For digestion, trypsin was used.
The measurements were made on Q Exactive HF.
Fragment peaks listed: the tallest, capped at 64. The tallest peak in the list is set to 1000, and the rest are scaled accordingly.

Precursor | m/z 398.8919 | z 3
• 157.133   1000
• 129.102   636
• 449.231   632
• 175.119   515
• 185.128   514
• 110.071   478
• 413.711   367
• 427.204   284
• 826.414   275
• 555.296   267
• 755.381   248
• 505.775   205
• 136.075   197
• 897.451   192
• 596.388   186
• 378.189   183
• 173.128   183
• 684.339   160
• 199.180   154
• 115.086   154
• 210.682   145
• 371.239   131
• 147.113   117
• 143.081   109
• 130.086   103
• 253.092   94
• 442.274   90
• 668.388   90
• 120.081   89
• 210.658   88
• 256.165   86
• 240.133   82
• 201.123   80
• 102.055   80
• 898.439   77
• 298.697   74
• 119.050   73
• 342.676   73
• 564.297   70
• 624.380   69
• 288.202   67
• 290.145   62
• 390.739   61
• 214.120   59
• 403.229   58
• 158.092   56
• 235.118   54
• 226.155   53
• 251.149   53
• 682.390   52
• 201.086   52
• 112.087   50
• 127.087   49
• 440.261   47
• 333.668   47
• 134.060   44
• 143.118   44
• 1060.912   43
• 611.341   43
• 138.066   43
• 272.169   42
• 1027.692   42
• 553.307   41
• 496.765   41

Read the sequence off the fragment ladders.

The neutral mass calculated from the precursor m/z 398.8919 and charge 3+ is 1193.654 Da.

With water plus a proton (19.018) as the starting point, the y ladder from the C-terminus reads:
y1 175.119: +156.101 = R
y2 290.145: +115.026 = D
y3 427.204: +137.059 = H
y4 555.296: +128.092 = K
y5 684.339: +129.043 = E
y6 755.381: +71.042 = A
y7 826.414: +71.033 = A
y8 897.451: +71.037 = A
From: last y ion; to: whole peptide (MH+); difference: 297.21 = a gap, not read here

These steps get as far as (297.21 Da)AAAEKHDR, leaving the gaps open.

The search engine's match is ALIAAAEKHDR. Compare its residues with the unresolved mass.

297.21: ALI, 297.205 by calculation
Total: 1193.652 Da calculated, 1193.654 Da from the precursor.

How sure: confident, 99%
Assigned peaks: 157.133: a2+, 449.231: y8++, 175.119: y1+, 185.128: b2+, 110.071: immonium H, 413.711: y7++, 427.204: y3+, 826.414: y7+, 555.296: y4+, 755.381: y6+, 505.775: y9++, 897.451: y8+, 378.189: y6++, 684.339: y5+, 115.086: internal-AA-CO, 143.081: internal-AA, 253.092: internal-HD, 256.165: internal-IAA, 102.055: immonium E, 342.676: y5++, 290.145: y2+, 214.120: internal-AAA, 158.092: y1-NH3+, 201.086: internal-AE, 112.087: immonium R-NH3, 333.668: y5-H2O++, 553.307: y10-H2O++, 496.765: y9-H2O++